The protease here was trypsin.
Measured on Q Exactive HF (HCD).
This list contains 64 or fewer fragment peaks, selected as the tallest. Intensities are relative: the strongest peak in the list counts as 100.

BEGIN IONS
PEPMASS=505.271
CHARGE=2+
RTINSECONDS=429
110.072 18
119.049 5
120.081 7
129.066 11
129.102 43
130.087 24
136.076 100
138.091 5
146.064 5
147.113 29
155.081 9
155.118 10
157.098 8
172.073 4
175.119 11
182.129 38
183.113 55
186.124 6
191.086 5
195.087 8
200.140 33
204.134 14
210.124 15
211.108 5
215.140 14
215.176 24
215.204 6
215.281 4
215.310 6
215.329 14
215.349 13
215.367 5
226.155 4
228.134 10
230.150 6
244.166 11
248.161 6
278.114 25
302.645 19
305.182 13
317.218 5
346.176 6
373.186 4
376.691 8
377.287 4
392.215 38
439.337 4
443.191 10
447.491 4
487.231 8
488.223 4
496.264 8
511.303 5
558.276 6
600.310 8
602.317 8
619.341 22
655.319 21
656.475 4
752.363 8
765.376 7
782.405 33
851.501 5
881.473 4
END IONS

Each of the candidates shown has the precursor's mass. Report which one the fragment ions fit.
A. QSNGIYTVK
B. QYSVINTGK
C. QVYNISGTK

Select C (QVYNISGTK). Counting the matched b and y ions gives 2 for A, 4 for B and 8 for C.

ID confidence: firm, 99%
Fragment ions: y(1)-H2O at 129.102, y(1)-NH3 at 130.087, Imm-Y at 136.076, y(1) at 147.113, a(2) at 200.140, b(2)-H2O at 210.124, b(2)-NH3 at 211.108, b(2) at 228.134, y(2)-H2O at 230.150, y(2) at 248.161, internal YN at 278.114, y(3) at 305.182, b(3)-H2O at 373.186, y(4) at 392.215, b(4)-H2O at 487.231, p-H2O++ at 496.264, b(5)-H2O at 600.310, y(6)-NH3 at 602.317, y(6) at 619.341, y(7)-NH3 at 765.376, y(7) at 782.405, y(8) at 881.473